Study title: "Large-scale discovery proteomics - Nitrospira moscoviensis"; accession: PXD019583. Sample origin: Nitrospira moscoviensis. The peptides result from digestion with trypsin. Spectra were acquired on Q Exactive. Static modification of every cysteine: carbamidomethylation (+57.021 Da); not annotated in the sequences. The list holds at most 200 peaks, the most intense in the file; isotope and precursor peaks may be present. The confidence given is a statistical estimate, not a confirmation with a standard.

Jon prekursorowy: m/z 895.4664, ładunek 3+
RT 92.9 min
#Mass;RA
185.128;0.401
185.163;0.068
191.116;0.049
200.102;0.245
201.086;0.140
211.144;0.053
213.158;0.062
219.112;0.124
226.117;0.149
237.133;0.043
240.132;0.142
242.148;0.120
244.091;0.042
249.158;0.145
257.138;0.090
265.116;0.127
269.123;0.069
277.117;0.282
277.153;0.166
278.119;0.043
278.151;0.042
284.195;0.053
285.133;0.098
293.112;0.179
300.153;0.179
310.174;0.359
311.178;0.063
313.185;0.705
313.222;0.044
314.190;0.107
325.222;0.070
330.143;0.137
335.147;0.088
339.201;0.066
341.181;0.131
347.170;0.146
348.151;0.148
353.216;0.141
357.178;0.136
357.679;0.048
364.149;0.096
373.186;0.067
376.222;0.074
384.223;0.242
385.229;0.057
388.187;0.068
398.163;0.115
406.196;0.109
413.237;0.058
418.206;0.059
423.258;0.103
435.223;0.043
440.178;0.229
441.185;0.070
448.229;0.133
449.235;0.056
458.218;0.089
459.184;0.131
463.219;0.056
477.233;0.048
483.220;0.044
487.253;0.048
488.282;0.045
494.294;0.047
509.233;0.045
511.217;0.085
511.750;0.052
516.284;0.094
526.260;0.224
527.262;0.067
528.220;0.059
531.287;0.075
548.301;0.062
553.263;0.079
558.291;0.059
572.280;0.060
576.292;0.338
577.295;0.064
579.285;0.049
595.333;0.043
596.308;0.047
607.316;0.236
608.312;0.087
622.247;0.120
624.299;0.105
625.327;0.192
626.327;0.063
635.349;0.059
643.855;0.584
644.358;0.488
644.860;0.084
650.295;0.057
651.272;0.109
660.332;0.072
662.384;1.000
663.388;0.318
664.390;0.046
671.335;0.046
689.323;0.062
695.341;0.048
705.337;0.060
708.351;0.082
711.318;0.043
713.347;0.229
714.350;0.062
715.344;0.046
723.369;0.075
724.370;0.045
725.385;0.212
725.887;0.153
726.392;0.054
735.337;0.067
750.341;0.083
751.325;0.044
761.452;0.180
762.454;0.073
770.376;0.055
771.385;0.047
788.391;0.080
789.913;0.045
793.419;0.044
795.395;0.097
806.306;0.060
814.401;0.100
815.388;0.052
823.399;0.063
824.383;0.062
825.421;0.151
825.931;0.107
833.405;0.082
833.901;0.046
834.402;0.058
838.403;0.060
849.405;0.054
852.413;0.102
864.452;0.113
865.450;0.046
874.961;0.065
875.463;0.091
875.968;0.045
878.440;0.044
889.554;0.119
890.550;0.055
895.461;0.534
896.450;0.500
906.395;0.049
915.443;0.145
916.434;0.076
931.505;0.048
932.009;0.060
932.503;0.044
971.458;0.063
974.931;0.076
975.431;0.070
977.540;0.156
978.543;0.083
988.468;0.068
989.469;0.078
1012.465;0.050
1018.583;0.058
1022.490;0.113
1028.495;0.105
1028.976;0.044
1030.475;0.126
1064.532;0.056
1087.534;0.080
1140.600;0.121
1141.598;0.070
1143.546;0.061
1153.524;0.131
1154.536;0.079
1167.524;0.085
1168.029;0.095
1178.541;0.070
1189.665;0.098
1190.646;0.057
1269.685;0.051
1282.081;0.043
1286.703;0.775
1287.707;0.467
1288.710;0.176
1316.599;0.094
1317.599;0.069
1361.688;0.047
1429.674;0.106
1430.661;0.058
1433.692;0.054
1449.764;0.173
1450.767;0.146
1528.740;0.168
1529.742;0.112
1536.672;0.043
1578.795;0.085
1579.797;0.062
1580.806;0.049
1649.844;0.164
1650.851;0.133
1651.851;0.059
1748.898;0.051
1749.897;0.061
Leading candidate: AIQAFEYLVAEYPGNEKVPAALYK, firm
Modifications: none
Error: -4.6 ppm
Intensity explained: 53%
Backbone bonds with an ion: 19 of 23
Taxon: Nitrospira moscoviensis
Stretches of unproven order: A1-I2, G14-N15, P19-A20, Y23-K24
Ions assigned:
ion	m/z
y2	310.17
y3	423.26
y4	494.29
y6	662.38
y7	761.45
y8	889.55
y9	1018.58
y11(2+)	595.33
y12	1286.70
y12(2+)	643.86
y13	1449.76
y13(2+)	725.39
y14	1578.80
y14(2+)	789.91
y15	1649.84
y15(2+)	825.42
y16	1748.90
y16(2+)	874.96
y17(2+)	931.51
b2	185.13
b3	313.19
b4	384.22
b5	531.29
b6	660.33
b7	823.40
y5-NH3	548.30
y12-NH3	1269.69
b20-NH3(2+)	1087.53
a7	795.40
precursor(3+)	895.46
internal-PAA	240.13
internal-PGN	269.12
internal-LVA	284.20
internal-VAE	300.15
internal-KVP	325.22
internal-AFE-H2O	330.14
internal-VPAA	339.20
internal-QAF	347.17
internal-AFE	348.15
internal-PAAL	353.22
internal-AEY	364.15
internal-YLV	376.22
internal-EYL-H2O	388.19
internal-PGNE	398.16
internal-EYL	406.20
internal-LVAE	413.24
internal-FEY	440.18
internal-VAEY	463.22
internal-AFEY	511.22
internal-PGNEK	526.26
internal-FEYL	553.26
internal-PGNEKV	625.33
y2 M+1	311.18
b3 M+1	314.19
b4 M+1	385.23
internal-FEY M+1	441.19
internal-PGNEK M+1	527.26
internal-PGNEKV M+1	626.33
y12(2+) M+1	644.36
y12(2+) M+2	644.86
y6 M+1	663.39
y6 M+2	664.39
y13(2+) M+1	725.89
y13(2+) M+2	726.39
y7 M+1	762.45
y16(2+) M+1	875.46
y16(2+) M+2	875.97
y8 M+1	890.55
y17(2+) M+1	932.01
y17(2+) M+2	932.50
y12 M+1	1287.71
y12 M+2	1288.71
y13 M+1	1450.77
y14 M+1	1579.80
y14 M+2	1580.81
y15 M+1	1650.85
y15 M+2	1651.85
y16 M+1	1749.90